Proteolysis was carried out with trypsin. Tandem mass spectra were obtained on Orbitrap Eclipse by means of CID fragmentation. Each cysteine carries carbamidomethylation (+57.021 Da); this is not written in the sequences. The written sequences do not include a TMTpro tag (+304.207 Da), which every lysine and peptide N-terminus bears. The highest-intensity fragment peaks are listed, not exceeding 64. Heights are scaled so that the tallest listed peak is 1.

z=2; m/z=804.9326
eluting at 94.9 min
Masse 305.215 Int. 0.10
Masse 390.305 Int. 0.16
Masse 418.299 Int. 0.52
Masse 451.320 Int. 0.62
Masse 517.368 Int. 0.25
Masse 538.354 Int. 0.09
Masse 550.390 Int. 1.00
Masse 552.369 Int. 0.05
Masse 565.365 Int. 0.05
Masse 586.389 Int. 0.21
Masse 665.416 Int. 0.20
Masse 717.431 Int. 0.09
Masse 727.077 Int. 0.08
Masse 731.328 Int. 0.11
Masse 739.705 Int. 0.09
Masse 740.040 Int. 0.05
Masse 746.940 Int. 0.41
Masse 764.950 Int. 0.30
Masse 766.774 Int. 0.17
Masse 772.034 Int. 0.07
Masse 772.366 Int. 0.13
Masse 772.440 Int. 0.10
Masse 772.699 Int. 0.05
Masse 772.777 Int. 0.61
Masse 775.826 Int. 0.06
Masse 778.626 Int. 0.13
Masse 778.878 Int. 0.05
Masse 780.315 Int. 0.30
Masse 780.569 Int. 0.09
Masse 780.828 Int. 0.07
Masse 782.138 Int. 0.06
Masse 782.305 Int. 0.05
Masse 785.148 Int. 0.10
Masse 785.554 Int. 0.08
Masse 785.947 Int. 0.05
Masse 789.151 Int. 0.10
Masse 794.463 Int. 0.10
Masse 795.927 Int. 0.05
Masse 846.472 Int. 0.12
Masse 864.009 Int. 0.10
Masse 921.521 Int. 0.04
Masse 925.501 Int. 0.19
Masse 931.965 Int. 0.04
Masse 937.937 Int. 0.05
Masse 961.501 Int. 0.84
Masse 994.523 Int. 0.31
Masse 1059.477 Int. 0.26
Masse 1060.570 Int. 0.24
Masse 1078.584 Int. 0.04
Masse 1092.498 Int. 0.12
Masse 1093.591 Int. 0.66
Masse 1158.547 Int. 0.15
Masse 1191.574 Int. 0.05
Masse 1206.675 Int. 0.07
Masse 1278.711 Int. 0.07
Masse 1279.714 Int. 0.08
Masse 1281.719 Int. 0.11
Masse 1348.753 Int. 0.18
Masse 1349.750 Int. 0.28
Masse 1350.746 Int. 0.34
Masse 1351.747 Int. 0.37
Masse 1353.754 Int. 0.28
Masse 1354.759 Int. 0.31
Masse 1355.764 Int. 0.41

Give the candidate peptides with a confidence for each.
* IVS(ph)MEDVK (99%)

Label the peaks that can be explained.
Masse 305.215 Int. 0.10 intact tag
Masse 390.305 Int. 0.16 a1
Masse 418.299 Int. 0.52 b1
Masse 451.320 Int. 0.62 y1
Masse 517.368 Int. 0.25 b2
Masse 538.354 Int. 0.09 none
Masse 550.390 Int. 1.00 y2
Masse 552.369 Int. 0.05 none
Masse 565.365 Int. 0.05 none
Masse 586.389 Int. 0.21 b3-H3PO4
Masse 665.416 Int. 0.20 y3
Masse 717.431 Int. 0.09 b4-H3PO4
Masse 727.077 Int. 0.08 none
Masse 731.328 Int. 0.11 none
Masse 739.705 Int. 0.09 none
Masse 740.040 Int. 0.05 none
Masse 746.940 Int. 0.41 none
Masse 764.950 Int. 0.30 none
Masse 766.774 Int. 0.17 none
Masse 772.034 Int. 0.07 none
Masse 772.366 Int. 0.13 none
Masse 772.440 Int. 0.10 none
Masse 772.699 Int. 0.05 none
Masse 772.777 Int. 0.61 none
Masse 775.826 Int. 0.06 none
Masse 778.626 Int. 0.13 none
Masse 778.878 Int. 0.05 none
Masse 780.315 Int. 0.30 none
Masse 780.569 Int. 0.09 none
Masse 780.828 Int. 0.07 none
Masse 782.138 Int. 0.06 none
Masse 782.305 Int. 0.05 none
Masse 785.148 Int. 0.10 none
Masse 785.554 Int. 0.08 none
Masse 785.947 Int. 0.05 none
Masse 789.151 Int. 0.10 none
Masse 794.463 Int. 0.10 y4
Masse 795.927 Int. 0.05 p-H2O^2
Masse 846.472 Int. 0.12 b5-H3PO4
Masse 864.009 Int. 0.10 none
Masse 921.521 Int. 0.04 none
Masse 925.501 Int. 0.19 y5
Masse 931.965 Int. 0.04 none
Masse 937.937 Int. 0.05 none
Masse 961.501 Int. 0.84 b6-H3PO4
Masse 994.523 Int. 0.31 y6-H3PO4
Masse 1059.477 Int. 0.26 b6
Masse 1060.570 Int. 0.24 b7-H3PO4
Masse 1078.584 Int. 0.04 none
Masse 1092.498 Int. 0.12 y6
Masse 1093.591 Int. 0.66 y7-H3PO4
Masse 1158.547 Int. 0.15 b7
Masse 1191.574 Int. 0.05 y7
Masse 1206.675 Int. 0.07 none
Masse 1278.711 Int. 0.07 none
Masse 1279.714 Int. 0.08 none
Masse 1281.719 Int. 0.11 none
Masse 1348.753 Int. 0.18 none
Masse 1349.750 Int. 0.28 none
Masse 1350.746 Int. 0.34 none
Masse 1351.747 Int. 0.37 none
Masse 1353.754 Int. 0.28 none
Masse 1354.759 Int. 0.31 none
Masse 1355.764 Int. 0.41 none

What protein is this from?
Niemann-Pick type C1-related protein (NCR1, Q8I266), residues 772 to 779.